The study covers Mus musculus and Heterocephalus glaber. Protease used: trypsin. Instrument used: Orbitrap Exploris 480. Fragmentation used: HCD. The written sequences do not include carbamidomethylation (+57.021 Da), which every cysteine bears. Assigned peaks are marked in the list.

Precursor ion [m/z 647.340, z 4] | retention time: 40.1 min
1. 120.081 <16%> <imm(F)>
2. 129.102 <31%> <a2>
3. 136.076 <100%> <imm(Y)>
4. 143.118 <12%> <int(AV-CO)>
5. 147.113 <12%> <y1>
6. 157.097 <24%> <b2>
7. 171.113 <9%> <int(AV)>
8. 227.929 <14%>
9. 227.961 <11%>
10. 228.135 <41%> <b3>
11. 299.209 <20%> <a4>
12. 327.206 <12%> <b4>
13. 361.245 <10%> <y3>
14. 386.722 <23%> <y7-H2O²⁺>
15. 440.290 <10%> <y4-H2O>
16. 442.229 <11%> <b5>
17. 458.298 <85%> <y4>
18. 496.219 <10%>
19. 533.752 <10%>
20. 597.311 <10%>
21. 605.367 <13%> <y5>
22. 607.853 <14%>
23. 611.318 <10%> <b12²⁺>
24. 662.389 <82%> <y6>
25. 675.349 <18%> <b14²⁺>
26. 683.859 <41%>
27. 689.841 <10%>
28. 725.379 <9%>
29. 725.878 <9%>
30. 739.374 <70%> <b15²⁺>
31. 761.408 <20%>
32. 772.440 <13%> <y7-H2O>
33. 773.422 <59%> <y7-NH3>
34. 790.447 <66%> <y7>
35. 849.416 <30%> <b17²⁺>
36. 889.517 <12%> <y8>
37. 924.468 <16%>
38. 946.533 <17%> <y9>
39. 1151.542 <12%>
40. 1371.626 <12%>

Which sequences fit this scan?
* VGAVDADKHQSLAGQYGVQGFPTIK: secure

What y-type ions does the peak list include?
y1, y3, y4, y5, y6, y7, y8 and y9.

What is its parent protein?
Protein disulfide-isomerase A6 (PDIA6, A0A0P6JU53, Heterocephalus glaber), residues 78 to 102; the same sequence is also encoded elsewhere (other genes: 1).

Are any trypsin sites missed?
The enzyme failed to cut after K8, giving a count of 1.

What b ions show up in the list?
b2, b3, b4, b5, b12, b14, b15 and b17.